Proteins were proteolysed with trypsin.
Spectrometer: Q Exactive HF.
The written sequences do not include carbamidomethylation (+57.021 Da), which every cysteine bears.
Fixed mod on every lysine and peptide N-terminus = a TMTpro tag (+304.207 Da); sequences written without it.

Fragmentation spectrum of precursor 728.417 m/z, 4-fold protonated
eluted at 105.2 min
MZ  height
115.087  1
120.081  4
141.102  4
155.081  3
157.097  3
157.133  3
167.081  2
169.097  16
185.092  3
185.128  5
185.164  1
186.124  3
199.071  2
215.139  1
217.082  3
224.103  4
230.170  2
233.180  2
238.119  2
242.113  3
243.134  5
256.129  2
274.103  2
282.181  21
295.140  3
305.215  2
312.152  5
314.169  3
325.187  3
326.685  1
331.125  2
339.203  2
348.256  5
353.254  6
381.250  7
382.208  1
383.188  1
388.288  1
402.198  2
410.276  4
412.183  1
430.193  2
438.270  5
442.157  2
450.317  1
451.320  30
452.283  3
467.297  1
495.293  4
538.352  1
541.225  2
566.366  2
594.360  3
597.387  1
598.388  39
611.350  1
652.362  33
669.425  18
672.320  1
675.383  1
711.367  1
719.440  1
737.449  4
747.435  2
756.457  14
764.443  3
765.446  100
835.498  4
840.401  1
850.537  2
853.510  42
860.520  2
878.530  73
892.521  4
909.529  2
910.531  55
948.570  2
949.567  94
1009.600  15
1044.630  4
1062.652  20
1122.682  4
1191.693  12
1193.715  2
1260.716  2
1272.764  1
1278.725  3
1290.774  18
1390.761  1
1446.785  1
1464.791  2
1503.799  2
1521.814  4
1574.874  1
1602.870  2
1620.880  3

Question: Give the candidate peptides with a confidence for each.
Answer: FAELLALESEGGVPALVGPSAFK
ID confidence: very high

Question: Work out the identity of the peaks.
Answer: 451.32 -> y1 +K, 598.39 -> y2 +F, 669.43 -> y3 +A, 756.46 -> y4 +S, 853.51 -> y5 +P, 910.53 -> y6 +G, 1009.60 -> y7 +V, 1122.68 -> y8 +L, 1193.72 -> y9 +A, 1290.77 -> y10 +P, 452.28 -> b1 +F, 652.36 -> b3 +AE, 765.45 -> b4 +L, 878.53 -> b5 +L, 949.57 -> b6 +A, 1062.65 -> b7 +L, 1191.69 -> b8 +E, 1278.73 -> b9 +S, 1464.79 -> b11 +EG, 1521.81 -> b12 +G, 1620.88 -> b13 +V, 835.50 -> y5-H2O, 892.52 -> y6-H2O, 1272.76 -> y10-H2O, 747.44 -> b4-H2O, 860.52 -> b5-H2O, 1260.72 -> b9-H2O, 1446.79 -> b11-H2O, 1503.80 -> b12-H2O, 1602.87 -> b13-H2O, 737.45 -> a4, 850.54 -> a5, 141.10 -> internal PA-CO, 155.08 -> internal GP, 157.10 -> internal GV, 157.13 -> internal LA-CO, 167.08 -> internal PS-H2O, 169.10 -> internal PA, 185.09 -> internal PS, 185.13 -> internal LA, 199.07 -> internal ES-H2O, 215.14 -> internal EL-CO, 217.08 -> internal ES, 224.10 -> internal GPS-H2O, 238.12 -> internal PSA-H2O, 242.11 -> internal GPS, 243.13 -> internal EL, 256.13 -> internal PSA, 274.10 -> internal SEG, 282.18 -> internal PAL, 314.17 -> internal AEL, 325.19 -> internal GVPA, 331.13 -> internal SEGG, 381.25 -> internal VPAL, 438.27 -> internal PALVG, 120.08 -> imm(F), 305.22 -> tag ion

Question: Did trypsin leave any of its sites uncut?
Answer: The peptide contains none.

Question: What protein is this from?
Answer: Netrin receptor UNC5A (Unc5a, O08721), residues 788 to 810.

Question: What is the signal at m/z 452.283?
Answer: The peak at m/z 452.283 is b1: the first residue (F), charge 1+.